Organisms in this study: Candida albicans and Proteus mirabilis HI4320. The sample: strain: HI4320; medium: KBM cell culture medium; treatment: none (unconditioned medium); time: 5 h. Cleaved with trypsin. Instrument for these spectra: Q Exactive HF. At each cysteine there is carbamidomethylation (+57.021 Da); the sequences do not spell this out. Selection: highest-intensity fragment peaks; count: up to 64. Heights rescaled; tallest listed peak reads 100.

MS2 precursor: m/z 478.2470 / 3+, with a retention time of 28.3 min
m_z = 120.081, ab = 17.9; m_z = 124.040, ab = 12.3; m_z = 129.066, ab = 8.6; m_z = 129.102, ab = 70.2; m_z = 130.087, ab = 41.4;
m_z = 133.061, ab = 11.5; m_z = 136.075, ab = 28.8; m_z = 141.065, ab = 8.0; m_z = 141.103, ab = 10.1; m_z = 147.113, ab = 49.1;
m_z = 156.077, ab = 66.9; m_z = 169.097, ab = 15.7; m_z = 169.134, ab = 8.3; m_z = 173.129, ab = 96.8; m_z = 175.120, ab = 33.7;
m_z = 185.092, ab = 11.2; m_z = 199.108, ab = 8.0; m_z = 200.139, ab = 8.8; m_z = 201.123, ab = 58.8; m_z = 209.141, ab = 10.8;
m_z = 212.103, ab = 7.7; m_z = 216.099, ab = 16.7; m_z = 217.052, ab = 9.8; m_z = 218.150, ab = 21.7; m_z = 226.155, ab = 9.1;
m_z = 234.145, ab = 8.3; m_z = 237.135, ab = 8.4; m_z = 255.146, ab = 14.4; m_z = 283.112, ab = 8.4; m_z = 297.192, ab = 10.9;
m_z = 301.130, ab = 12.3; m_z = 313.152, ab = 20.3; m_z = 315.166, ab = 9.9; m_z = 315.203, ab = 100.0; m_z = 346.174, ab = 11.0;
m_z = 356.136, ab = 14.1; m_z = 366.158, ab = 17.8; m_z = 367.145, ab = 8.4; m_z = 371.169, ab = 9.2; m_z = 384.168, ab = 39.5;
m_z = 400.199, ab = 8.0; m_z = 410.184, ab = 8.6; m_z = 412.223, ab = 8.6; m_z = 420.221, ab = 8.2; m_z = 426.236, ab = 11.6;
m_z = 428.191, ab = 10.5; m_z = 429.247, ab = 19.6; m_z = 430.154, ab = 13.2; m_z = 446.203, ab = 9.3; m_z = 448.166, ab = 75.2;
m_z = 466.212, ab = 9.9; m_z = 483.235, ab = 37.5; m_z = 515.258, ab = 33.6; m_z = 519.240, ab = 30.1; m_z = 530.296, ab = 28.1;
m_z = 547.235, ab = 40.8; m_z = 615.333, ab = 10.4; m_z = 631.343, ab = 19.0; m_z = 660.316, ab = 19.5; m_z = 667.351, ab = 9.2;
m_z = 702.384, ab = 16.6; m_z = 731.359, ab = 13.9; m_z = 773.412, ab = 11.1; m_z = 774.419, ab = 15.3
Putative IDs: {"M[+15.9949]YHVIAATTNPAK": "99%"}
PTMs: oxidation on M1
Molecular formula: C63H101N17O19S
Precursor mass error: +0.8 ppm
Cleavages seen: 10 of 12
Protein: Inosine/xanthosine triphosphatase (PMI3715, B4EY51)
Location: 1-13
Species: Proteus mirabilis
Residues the ladder does not order: M1-H3
Fragment matches: y1-H2O (129.102), y1-NH3 (130.087), imm Y (136.075), int PA-CO (141.103), y1 (147.113), int PA (169.097), y2-H2O (200.139), y2-NH3 (201.123), int HV-CO (209.141), int NP (212.103), int TN (216.099), y2 (218.150), int HV (237.135), a2 (283.112), y3-H2O (297.192), int YH (301.130), int TNP (313.152), y3 (315.203), b3-CH4SO (384.168), int YHV (400.199), y4-NH3 (412.223), y4 (429.247), b3-H2O (430.154), b3 (448.166), b4-CH4SO (483.235), a4 (519.240), y5 (530.296), b4 (547.235), y6 (631.343), b5 (660.316), y7 (702.384), b6 (731.359), y8 (773.412)